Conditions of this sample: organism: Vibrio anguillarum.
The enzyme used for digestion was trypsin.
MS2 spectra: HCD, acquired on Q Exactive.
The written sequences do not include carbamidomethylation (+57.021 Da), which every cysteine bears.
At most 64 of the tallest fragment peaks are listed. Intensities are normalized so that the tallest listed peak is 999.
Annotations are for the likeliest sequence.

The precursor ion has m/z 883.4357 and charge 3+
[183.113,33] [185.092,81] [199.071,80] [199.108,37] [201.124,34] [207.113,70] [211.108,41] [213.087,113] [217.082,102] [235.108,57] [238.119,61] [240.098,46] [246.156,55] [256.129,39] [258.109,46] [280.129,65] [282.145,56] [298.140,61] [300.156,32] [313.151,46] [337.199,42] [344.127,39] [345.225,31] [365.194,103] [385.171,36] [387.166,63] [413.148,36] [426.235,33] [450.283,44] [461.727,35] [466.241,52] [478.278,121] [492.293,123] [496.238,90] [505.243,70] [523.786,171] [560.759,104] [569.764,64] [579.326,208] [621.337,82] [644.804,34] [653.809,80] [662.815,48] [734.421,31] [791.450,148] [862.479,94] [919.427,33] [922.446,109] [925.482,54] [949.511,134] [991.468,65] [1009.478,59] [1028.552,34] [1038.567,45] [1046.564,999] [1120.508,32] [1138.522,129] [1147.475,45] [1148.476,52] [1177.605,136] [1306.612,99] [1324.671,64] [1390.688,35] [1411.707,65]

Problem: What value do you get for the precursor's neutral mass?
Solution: 2647.285 Da, from (m/z − 1.00728) × 3.

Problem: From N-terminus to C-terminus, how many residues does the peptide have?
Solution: 25 residues long.

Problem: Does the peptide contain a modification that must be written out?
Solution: No, nothing to report.

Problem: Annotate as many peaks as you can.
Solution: 246.16 -> y2 +AR, 345.23 -> y3 +V, 492.29 -> y4 +F, 621.34 -> y5 +E, 734.42 -> y6 +I, 862.48 -> y8 +AG, 949.51 -> y9 +S, 1046.56 -> y10 +P, 523.79 -> y10^2+, 1177.61 -> y11 +M, 1324.67 -> y12 +F, 1411.71 -> y13 +S, 365.19 -> b4, 478.28 -> b5 +I, 579.33 -> b6 +T, 922.45 -> b9 +PDM, 461.73 -> b9^2+, 1009.48 -> b10 +S, 505.24 -> b10^2+, 1138.52 -> b11 +E, 569.76 -> b11^2+, 662.82 -> b13^2+ +VS, 1028.55 -> y10-H2O, 991.47 -> b10-H2O, 496.24 -> b10-H2O^2+, 1120.51 -> b11-H2O, 560.76 -> b11-H2O^2+, 1306.61 -> b13-H2O, 653.81 -> b13-H2O^2+, 337.20 -> a4, 450.28 -> a5, 185.09 -> internal PS, 199.07 -> internal SE-H2O, 199.11 -> internal TP, 207.11 -> internal SF-CO, 213.09 -> internal PD, 217.08 -> internal SE, 235.11 -> internal SF, 238.12 -> internal PSA-H2O, 256.13 -> internal PSA, 282.15 -> internal GIE-H2O, 300.16 -> internal GIE, 313.15 -> internal PSAG, 344.13 -> internal PDM, 426.24 -> internal PSAGI

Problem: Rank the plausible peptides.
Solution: GGLHITPDMSEVSFMPSAGIEFVAR
Chance of being right: 0.99

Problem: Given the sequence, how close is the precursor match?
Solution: Theoretical m/z 883.4331; mass error +3.0 ppm.

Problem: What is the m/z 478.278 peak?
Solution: That's b5 at m/z 478.278, in other words the first 5 residues (GGLHI), charge 1+.

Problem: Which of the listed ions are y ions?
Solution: y2, y3, y4, y5, y6, y8, y9, y10, y11, y12 and y13.

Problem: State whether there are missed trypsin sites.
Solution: There are none.